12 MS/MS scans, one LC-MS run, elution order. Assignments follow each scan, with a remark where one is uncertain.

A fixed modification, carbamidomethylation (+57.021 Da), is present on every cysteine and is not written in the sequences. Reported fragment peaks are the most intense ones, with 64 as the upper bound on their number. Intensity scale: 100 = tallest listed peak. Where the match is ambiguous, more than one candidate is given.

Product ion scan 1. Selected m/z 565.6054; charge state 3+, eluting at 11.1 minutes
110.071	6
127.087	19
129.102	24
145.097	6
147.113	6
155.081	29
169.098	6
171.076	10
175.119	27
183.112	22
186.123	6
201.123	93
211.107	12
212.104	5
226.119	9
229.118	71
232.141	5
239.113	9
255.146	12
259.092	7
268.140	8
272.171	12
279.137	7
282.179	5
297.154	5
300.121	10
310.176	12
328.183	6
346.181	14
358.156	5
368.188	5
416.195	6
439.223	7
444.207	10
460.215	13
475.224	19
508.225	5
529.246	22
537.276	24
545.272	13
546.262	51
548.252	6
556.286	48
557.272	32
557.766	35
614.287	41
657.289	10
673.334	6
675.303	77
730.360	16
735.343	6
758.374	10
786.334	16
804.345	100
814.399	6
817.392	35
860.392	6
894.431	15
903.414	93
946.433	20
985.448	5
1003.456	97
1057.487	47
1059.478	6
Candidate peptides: not identified

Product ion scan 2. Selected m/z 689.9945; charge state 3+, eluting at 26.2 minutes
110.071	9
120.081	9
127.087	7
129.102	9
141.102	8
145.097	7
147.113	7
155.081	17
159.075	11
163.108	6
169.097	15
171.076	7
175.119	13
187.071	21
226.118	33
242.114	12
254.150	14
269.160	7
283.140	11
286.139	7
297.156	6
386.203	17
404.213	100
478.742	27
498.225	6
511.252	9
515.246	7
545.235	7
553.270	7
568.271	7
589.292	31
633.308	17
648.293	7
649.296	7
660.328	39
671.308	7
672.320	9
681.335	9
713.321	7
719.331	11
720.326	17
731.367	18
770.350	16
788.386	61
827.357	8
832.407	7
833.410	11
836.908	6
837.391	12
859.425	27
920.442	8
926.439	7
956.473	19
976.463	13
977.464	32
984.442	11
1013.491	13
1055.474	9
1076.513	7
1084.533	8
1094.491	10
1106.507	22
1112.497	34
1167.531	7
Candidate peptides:
#1 DARERDFTSLENTVEER via the M+1 peak: 70%
Peak assignments:
120.081 F immonium
159.075 a2
175.119 y1
187.071 b2
515.246 y4-NH3
589.292 y10++
633.308 y5
720.326 y12++
976.463 y16++
1076.513 y9

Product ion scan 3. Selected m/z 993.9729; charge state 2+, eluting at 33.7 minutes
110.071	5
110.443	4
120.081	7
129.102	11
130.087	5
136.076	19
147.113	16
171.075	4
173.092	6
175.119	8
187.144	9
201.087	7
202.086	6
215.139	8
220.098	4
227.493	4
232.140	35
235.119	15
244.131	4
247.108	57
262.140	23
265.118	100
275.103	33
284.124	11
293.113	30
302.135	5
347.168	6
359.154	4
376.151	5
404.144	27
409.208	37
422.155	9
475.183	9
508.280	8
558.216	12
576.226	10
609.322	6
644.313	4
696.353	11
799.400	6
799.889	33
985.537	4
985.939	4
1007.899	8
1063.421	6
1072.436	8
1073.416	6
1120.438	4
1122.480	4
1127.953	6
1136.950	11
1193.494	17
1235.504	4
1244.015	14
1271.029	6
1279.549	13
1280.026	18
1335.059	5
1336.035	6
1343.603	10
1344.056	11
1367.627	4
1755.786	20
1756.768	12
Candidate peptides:
#1 CIDVRPGYCYTALAN(deam)GR: 65%
Peak assignments:
136.076 Y immonium
175.119 y1
232.140 y2
347.168 y3
644.313 b5
799.889 y14++
1343.603 y12
1755.786 b15

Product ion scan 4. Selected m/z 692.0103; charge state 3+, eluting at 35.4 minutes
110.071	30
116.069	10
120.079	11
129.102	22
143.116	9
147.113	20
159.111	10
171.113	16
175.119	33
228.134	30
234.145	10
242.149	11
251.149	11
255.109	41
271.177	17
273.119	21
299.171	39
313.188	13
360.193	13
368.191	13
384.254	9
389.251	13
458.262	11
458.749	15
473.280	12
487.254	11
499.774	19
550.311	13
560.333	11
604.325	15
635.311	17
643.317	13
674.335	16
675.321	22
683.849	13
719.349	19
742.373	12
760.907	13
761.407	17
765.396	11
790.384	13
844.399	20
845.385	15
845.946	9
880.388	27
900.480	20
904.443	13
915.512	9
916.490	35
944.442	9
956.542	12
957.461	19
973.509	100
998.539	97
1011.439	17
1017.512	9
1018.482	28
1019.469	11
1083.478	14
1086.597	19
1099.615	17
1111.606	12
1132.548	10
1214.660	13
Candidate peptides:
#1 GATLSHYNIVNNAN(deam)MIGQR: 98%
Modifications: deamidation on N14
Precursor error: +1.4 ppm
Matched intensity: 18%
Taxon: Bos taurus
Peak assignments:
110.071 H immonium
175.119 y1
360.193 y3
473.280 y4
604.325 y5
719.349 y6
790.384 y7
844.399 b8
904.443 y8
957.461 b9
1018.482 y9

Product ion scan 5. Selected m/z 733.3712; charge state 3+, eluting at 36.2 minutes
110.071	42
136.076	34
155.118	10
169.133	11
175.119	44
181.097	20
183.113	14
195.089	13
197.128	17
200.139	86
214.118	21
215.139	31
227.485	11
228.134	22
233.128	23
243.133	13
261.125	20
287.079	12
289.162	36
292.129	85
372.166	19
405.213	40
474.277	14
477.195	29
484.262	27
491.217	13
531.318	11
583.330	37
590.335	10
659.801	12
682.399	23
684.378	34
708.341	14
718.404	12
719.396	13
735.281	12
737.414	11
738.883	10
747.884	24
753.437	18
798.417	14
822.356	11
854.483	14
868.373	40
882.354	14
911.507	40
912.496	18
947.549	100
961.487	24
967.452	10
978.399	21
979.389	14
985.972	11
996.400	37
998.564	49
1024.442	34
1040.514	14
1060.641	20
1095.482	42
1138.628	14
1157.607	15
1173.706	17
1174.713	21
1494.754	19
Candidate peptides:
#1 NIPYTDPSGN(deam)NLGTAVVTAHR: 85%
Modifications: deamidation on N10
Precursor error: +7.0 ppm
Matched intensity: 32%
Taxon: Bos taurus
Peak assignments:
110.071 H immonium
136.076 Y immonium
175.119 y1
200.139 a2
228.134 b2
477.195 int. PYTD
484.262 y4
583.330 y5
682.399 y6
738.883 y15-H2O++
747.884 y15++
753.437 y7
854.483 y8
911.507 y9
985.972 y19++
1138.628 y11
1494.754 y15

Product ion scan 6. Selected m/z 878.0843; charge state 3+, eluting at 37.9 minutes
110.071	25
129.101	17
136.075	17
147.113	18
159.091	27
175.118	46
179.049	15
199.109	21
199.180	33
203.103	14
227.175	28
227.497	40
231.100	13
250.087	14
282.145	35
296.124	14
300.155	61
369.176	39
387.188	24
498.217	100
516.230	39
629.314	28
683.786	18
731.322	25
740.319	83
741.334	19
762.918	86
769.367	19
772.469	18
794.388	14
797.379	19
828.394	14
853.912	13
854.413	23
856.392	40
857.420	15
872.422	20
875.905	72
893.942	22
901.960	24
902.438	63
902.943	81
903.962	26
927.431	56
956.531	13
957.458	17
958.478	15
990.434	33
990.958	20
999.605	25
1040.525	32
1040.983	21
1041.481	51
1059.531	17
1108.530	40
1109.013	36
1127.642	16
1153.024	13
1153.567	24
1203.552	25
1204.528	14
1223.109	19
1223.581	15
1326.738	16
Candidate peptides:
#1 LLTSHTGNTSNSEDILASACYTVR, carrying a sodium ion in place of a proton (+21.982 Da) at an undetermined site: 40%
Peak assignments:
110.071 H immonium
136.075 Y immonium
175.118 y1
199.180 a2
227.175 b2
731.322 b14-H2O++
740.319 b14++
769.367 y6
856.392 y7
872.422 precursor-NH3+++
927.431 y8
990.434 y18++
1040.525 y9
1040.983 y19++
1041.481 y19++ M+1
1108.530 b11-H2O
1153.024 y21++
1203.552 y22++

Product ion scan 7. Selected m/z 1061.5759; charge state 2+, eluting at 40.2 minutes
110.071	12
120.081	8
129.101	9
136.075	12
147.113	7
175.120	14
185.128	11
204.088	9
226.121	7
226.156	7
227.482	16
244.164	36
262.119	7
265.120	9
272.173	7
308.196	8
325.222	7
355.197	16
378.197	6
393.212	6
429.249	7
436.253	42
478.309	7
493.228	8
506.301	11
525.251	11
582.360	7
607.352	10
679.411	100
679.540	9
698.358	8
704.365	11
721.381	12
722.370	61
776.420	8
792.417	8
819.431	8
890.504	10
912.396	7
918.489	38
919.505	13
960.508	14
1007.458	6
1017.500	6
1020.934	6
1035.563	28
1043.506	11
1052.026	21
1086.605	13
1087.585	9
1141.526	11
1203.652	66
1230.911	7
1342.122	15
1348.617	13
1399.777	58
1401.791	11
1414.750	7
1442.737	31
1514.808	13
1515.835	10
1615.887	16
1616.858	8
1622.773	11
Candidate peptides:
#1 KTYITDPVPAPCVPPLQPK via the M+1 peak: 99%
Modifications: only the fixed ones
Matched intensity: 61%
Taxon: Bos taurus
Peak assignments:
129.101 y1-H2O
136.075 Y immonium
147.113 y1
226.156 y2-H2O
244.164 y2
265.120 int. TY
308.196 int. PPL
355.197 y3-NH3
393.212 b3
436.253 int. PPLQ
493.228 int. YITD
506.301 b4
525.251 int. PAPCV
582.360 y5
607.352 b5
679.411 y6
704.365 b6-H2O
722.370 b6
819.431 b7
918.489 b8
1035.563 y9
1203.652 y11
1399.777 y13
1442.737 b13
1514.808 y14

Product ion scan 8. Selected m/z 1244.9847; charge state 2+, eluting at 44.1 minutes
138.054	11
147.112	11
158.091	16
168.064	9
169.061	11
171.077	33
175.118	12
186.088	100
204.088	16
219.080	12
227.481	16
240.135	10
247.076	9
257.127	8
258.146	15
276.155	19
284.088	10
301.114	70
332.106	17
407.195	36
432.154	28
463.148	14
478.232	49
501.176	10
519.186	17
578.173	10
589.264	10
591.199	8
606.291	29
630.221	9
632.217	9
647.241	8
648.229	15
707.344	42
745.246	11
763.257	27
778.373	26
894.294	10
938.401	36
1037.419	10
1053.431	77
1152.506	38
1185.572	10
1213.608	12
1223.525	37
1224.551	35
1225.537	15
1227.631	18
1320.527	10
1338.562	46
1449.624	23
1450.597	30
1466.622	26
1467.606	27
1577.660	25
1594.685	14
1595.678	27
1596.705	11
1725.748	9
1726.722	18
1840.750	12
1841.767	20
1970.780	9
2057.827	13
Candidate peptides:
#1 NADMSEDMQQDAVDCATQAMEK via the M+1 peak: 70%
#2 NADMSEDMQQ(deam)DAVDCATQAMEK: 10%
#3 NADMSEDMQ(deam)QDAVDCATQAMEK: 10%
Taxon: Bos taurus
Peak assignments for the first candidate:
147.112 y1
158.091 a2
169.061 b2-NH3
186.088 b2
219.080 int. MS
247.076 int. DM
258.146 y2-H2O
276.155 y2
284.088 b3-NH3
301.114 b3
332.106 int. SED
407.195 y3
432.154 b4
463.148 int. DMSE
478.232 y4
501.176 b5-H2O
519.186 b5
589.264 y5-NH3
606.291 y5
630.221 b6-H2O
648.229 b6
707.344 y6
745.246 b7-H2O
763.257 b7
778.373 y7
894.294 b8
938.401 y8
1053.431 y9
1152.506 y10
1223.525 y11
1338.562 y12
1466.622 y13
1577.660 y14-NH3
1594.685 y14
1595.678 y14 M+1
1840.750 y16
1841.767 y16 M+1

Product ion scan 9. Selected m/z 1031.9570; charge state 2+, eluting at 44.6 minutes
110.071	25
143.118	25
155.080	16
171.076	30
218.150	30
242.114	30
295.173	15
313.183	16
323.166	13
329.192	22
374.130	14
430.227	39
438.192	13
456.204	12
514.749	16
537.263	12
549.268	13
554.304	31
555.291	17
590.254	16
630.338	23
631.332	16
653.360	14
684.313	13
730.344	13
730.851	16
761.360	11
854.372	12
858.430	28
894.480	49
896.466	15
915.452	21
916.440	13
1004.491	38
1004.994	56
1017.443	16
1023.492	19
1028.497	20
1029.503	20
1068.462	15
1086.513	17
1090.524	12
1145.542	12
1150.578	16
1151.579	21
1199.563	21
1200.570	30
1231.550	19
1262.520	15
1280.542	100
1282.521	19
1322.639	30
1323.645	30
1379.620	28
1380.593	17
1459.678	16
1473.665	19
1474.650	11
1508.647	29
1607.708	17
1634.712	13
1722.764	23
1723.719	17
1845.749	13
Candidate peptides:
#1 GPSVDVEVPDVDLECPDAK + a sodium ion in place of a proton (+21.982 Da) (site open): 90%
Taxon: Bos taurus
Peak assignments:
155.080 b2
218.150 y2
242.114 b3
323.166 b4-H2O
430.227 y4
438.192 b5-H2O
456.204 b5
537.263 b6-H2O
590.254 y5
684.313 b7
854.372 y7
1068.462 y9
1262.520 y11-H2O
1280.542 y11
1322.639 b13
1323.645 b13 M+1
1379.620 y12
1473.665 b14
1508.647 y13
1607.708 y14
1722.764 y15
1845.749 b17

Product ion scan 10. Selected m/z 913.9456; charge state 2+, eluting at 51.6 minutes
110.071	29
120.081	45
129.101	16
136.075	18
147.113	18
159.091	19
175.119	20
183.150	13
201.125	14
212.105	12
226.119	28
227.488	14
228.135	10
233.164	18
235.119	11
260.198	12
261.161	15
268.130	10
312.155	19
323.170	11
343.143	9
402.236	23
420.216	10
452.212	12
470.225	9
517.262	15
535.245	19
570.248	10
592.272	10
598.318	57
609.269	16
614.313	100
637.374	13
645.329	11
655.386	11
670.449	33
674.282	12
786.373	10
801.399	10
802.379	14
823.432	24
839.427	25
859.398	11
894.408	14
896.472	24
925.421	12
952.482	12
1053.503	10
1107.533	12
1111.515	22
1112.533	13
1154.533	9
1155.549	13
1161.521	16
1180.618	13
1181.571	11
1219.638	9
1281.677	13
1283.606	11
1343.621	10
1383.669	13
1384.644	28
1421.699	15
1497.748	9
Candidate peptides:
#1 DTLITQCAQ(deam)ILACYR: 45%
Peak assignments:
136.075 Y immonium
175.119 y1
312.155 b3-H2O
1155.549 y9
1283.606 y10
1384.644 y11
1497.748 y12

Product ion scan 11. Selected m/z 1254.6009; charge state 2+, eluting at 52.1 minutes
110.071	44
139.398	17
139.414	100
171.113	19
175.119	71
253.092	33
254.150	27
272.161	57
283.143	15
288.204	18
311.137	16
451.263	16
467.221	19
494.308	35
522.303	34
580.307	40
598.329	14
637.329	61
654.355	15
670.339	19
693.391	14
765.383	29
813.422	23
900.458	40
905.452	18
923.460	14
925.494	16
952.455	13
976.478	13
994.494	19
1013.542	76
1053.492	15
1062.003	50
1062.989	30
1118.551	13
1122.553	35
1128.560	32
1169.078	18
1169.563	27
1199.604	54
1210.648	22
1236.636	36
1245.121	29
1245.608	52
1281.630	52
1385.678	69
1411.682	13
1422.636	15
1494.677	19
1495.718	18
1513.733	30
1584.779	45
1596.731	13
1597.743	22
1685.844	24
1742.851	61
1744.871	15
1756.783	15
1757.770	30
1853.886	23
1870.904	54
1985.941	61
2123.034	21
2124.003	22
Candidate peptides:
#1 AVTLHDQGTAQWADLSSQFYLR via the M+1 peak: 90%
Modifications: none
Matched intensity: 73%
Taxon: Bos taurus
Peak assignments:
110.071 H immonium
171.113 b2
175.119 y1
253.092 int. HD
254.150 b3-H2O
272.161 b3
283.143 int. FY-CO
288.204 y2
311.137 int. FY
451.263 y3
467.221 int. TLHD
494.308 a5
522.303 b5
598.329 y4
637.329 b6
765.383 b7
813.422 y6
900.458 y7
905.452 b9-H2O
923.460 b9
976.478 b10-H2O
994.494 b10
1013.542 y8
1053.492 y18-NH3++
1062.003 y18++
1118.551 y19++
1122.553 b11
1128.560 y9
1169.078 y20++
1199.604 y10
1245.121 precursor-H2O++
1245.608 precursor-NH3++
1385.678 y11
1494.677 b14
1495.718 y12-H2O
1513.733 y12
1584.779 y13
1685.844 y14
1742.851 y15
1853.886 y16-NH3
1870.904 y16
1985.941 y17
2123.034 y18

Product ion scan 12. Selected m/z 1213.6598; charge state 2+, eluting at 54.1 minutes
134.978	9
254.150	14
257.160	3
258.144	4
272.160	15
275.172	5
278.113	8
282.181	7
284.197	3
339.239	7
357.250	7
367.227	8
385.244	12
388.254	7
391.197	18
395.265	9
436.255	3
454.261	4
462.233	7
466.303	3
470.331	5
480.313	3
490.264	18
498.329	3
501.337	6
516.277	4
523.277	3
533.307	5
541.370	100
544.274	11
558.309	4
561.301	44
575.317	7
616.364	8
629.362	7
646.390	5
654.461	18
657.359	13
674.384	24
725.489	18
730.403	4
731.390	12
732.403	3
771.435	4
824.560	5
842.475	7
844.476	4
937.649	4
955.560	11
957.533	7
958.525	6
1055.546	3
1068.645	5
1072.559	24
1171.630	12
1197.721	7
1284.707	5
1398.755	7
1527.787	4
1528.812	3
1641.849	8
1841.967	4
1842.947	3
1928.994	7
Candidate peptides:
#1 IGTIISSLNENLVNNLN(deam)DILQK: 95%
Modifications: deamidation on N17
Precursor error: -0.6 ppm
Matched intensity: 32%
Taxon: Bos taurus
Peak assignments:
254.150 b3-H2O
257.160 y2-H2O
258.144 y2-NH3
272.160 b3
275.172 y2
357.250 a4
367.227 b4-H2O
385.244 b4
388.254 y3
470.331 a5
480.313 b5-H2O
498.329 b5
501.337 y4
616.364 y5
731.390 y6
844.476 y7
958.525 y8
1055.546 y9-NH3
1072.559 y9
1171.630 y10
1284.707 y11
1398.755 y12
1527.787 y13
1641.849 y14
1841.967 y16
1928.994 y17

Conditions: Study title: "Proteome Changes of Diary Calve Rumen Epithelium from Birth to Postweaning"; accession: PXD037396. In terms of species, the sample is from Bos taurus. enzyme=trypsin. How were the spectra acquired? On Q Exactive HF, using HCD.